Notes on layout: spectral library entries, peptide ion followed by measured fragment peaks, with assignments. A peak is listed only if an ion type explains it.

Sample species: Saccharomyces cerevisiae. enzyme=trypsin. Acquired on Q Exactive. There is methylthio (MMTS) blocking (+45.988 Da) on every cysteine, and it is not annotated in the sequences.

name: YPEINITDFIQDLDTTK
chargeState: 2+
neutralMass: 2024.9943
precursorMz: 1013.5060
mass_to_charge: [147.113,187.144,199.107,215.139,227.102,228.133,233.128,248.161,261.123,340.186,349.207,390.164,454.228,464.233,475.253,503.248,567.307,577.314,617.287,692.346,730.380,802.393,820.400,933.480,946.444,1080.560,1195.596,1296.628,1409.715,1523.746,1636.830,1765.878]
intensity: [11,33,11,38,62,13,31,8,25,37,30,74,31,15,28,12,11,27,13,16,27,9,28,10,11,37,14,100,46,53,27,12]
ion: ["y(1)","int. IT-28","int. PE-28","int. IT","int. PE","int. IN","a(2)","y(2)","b(2)","int. PEI","y(3)","b(3)","int. PEIN","y(4)","a(4)","b(4)","int. PEINI","y(5)","b(5)","y(6)","b(6)","y(7)-18","y(7)","y(8)","b(8)","y(9)","y(10)","y(11)","y(12)","y(13)","y(14)","y(15)"]
P(correct): 0.99

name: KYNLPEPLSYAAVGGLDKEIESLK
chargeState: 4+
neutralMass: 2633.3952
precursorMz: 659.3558
mass_to_charge: [183.149,199.107,207.112,211.143,223.107,227.102,235.107,242.149,251.102,260.196,280.165,298.175,306.146,322.139,347.228,393.177,502.267,519.291,589.356,594.825,603.307,644.361,679.878,715.397,717.393,718.398,720.374,745.386,796.928,840.442,945.516,955.516,961.516,1024.536,1042.553,1131.619,1188.644,1287.719,1358.750,1429.780]
intensity: [20,4,4,10,24,20,8,4,13,12,7,12,8,18,10,12,11,42,4,20,6,18,27,28,11,12,4,100,11,36,4,10,12,11,13,12,48,10,9,4]
ion: ["int. LP-28","int. PE-28","int. YA-28","int. LP","int. SY-28","int. PE","int. YA","int. AAV","int. SY","y(2)","int. PLS-18","int. PLS","int. YAA","int. SYA","y(3)","int. SYAA","b(4)-17","b(4)","y(5)","y(11)^2","b(10)^2","y(12)^2","y(13)^2","y(14)^2","a(6)","y(6)","b(20)^3","b(6)","y(15)^2","y(16)^2","y(18)^2","b(8)","y(8)","b(9)-18","b(9)","y(10)","y(11)","y(12)","y(13)","y(14)"]
P(correct): 0.99

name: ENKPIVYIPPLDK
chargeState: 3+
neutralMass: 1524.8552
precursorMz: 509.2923
mass_to_charge: [129.102,130.086,136.075,147.112,228.133,244.130,262.141,285.167,326.171,423.221,472.274,551.316,564.311,569.327,663.378,681.385,682.405,826.435,844.445]
intensity: [34,6,53,11,5,4,4,14,10,15,27,10,10,100,16,6,5,12,6]
ion: ["y(1)-18","y(1)-17","immonium Y","y(1)","y(4)-17^2","y(2)-18","y(2)","y(5)^2","int. PLD","int. PPLD","y(4)","y(5)-18","b(5)-18","y(5)","b(6)-18","b(6)","y(6)","b(7)-18","b(7)"]
P(correct): 0.99

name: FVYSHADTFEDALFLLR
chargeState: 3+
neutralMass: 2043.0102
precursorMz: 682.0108
mass_to_charge: [175.118,219.149,247.143,288.202,401.288,548.353,661.432,705.339,732.479,820.356,847.505,903.393,921.404,976.551,1312.546,1383.582]
intensity: [37,58,16,19,28,100,52,6,32,7,41,8,16,21,8,15]
ion: ["y(1)","a(2)","b(2)","y(2)","y(3)","y(4)","y(5)","b(6)","y(6)","b(7)","y(7)","b(8)-18","b(8)","y(8)","b(11)","b(12)"]
P(correct): 0.99